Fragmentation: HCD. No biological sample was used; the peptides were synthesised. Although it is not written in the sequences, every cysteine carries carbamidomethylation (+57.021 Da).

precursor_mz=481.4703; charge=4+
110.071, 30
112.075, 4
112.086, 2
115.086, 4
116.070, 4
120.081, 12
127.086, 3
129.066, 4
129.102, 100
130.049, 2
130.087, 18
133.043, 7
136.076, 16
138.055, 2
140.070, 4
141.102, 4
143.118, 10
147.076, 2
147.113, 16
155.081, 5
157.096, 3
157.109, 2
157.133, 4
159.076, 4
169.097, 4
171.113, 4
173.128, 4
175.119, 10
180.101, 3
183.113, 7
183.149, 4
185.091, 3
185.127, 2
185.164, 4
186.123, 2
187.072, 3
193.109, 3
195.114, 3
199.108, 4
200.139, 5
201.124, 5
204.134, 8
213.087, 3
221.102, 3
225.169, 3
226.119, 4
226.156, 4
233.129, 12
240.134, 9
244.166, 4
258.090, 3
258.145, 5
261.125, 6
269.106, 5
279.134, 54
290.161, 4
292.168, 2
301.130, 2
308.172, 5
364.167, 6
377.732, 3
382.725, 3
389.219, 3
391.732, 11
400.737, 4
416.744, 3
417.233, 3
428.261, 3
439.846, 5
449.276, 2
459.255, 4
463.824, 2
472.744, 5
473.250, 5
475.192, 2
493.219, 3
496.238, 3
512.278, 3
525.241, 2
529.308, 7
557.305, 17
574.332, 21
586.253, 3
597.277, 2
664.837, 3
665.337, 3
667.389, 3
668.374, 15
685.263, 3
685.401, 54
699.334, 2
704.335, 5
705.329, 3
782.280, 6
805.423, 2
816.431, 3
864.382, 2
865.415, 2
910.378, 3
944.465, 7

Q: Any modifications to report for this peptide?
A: No modifications to list.

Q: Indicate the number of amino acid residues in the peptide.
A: 16 residues long.

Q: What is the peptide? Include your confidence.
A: GIHMGEKPYKCEECGK [confident, 99%]

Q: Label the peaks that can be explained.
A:
immonium H: 110.071
y1-H2O: 129.102
y1-NH3: 130.087
immonium C(cam): 133.043
immonium Y: 136.076
a2: 143.118
y1: 147.113
b2: 171.113
y2-H2O: 186.123
y2: 204.134
b3-H2O: 290.161
b3: 308.172
y3: 364.167
y4-H2O: 475.192
b5: 496.238
y6: 782.280
y7: 910.378

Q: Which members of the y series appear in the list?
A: y1, y2, y3, y6 and y7.